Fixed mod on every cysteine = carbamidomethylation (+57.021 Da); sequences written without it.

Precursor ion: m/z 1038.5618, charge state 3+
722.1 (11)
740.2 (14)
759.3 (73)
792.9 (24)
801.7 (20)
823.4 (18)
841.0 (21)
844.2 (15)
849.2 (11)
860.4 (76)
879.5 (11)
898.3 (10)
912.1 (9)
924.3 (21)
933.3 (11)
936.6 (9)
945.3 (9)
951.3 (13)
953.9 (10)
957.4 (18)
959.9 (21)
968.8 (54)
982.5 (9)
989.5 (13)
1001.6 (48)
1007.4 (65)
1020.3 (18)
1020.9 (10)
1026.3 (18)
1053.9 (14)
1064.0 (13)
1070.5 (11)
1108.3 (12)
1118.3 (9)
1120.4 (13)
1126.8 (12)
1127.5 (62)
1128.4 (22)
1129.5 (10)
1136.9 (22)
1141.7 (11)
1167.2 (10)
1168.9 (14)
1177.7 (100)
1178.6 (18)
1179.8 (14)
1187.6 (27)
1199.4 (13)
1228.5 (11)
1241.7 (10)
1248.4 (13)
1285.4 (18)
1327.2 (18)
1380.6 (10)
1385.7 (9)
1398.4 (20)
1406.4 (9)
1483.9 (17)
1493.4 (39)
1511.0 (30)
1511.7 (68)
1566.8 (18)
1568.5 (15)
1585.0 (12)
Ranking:
1) IIDLATLTGACVVALGPSIAGIFTPSDELAK (0.99)
Modifications: only the fixed ones
Calculated monoisotopic mass: 3112.6730 Da
Precursor error: -3.0 ppm
Bond coverage: 11 of 30
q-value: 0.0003
Protein match: Leucine aminopeptidase 2, chloroplastic (Os02g0794700, Q6K669)
Order not fixed by the main ion series: I1-L7, A10-V12, V13-L15, G16-I19, P25-K31
Matched peaks:
722.1 (11) [?]
740.2 (14) [b7]
759.3 (73) [y7]
792.9 (24) [?]
801.7 (20) [y16^2]
823.4 (18) [b8-H2O]
841.0 (21) [?]
844.2 (15) [?]
849.2 (11) [?]
860.4 (76) [y8]
879.5 (11) [?]
898.3 (10) [b9]
912.1 (9) [?]
924.3 (21) [?]
933.3 (11) [b19^2]
936.6 (9) [?]
945.3 (9) [?]
951.3 (13) [b10-H2O]
953.9 (10) [?]
957.4 (18) [?]
959.9 (21) [?]
968.8 (54) [b20^2]
982.5 (9) [?]
989.5 (13) [?]
1001.6 (48) [?]
1007.4 (65) [y9]
1020.3 (18) [?]
1020.9 (10) [?]
1026.3 (18) [?]
1053.9 (14) [b22^2]
1064.0 (13) [?]
1070.5 (11) [?]
1108.3 (12) [y22^2]
1118.3 (9) [?]
1120.4 (13) [y10]
1126.8 (12) [?]
1127.5 (62) [b23^2]
1128.4 (22) [?]
1129.5 (10) [?]
1136.9 (22) [y23^2]
1141.7 (11) [?]
1167.2 (10) [?]
1168.9 (14) [?]
1177.7 (100) [y11 or b24^2]
1178.6 (18) [?]
1179.8 (14) [?]
1187.6 (27) [y24^2]
1199.4 (13) [?]
1228.5 (11) [b12]
1241.7 (10) [?]
1248.4 (13) [y12]
1285.4 (18) [?]
1327.2 (18) [?]
1380.6 (10) [b14-H2O]
1385.7 (9) [?]
1398.4 (20) [?]
1406.4 (9) [?]
1483.9 (17) [?]
1493.4 (39) [?]
1511.0 (30) [?]
1511.7 (68) [b15]
1566.8 (18) [?]
1568.5 (15) [?]
1585.0 (12) [?]

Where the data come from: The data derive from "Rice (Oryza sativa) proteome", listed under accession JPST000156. The analysed material came from Oryza sativa. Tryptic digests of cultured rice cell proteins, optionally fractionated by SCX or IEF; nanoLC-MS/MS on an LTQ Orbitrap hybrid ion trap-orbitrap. Sample conditions: material: undifferentiated cultured cells; extract: tryptic digest; fraction: IEF fraction 1. Digestion enzyme: trypsin. MS used: LTQ Orbitrap. Fragment m/z values are accurate only to about 0.5.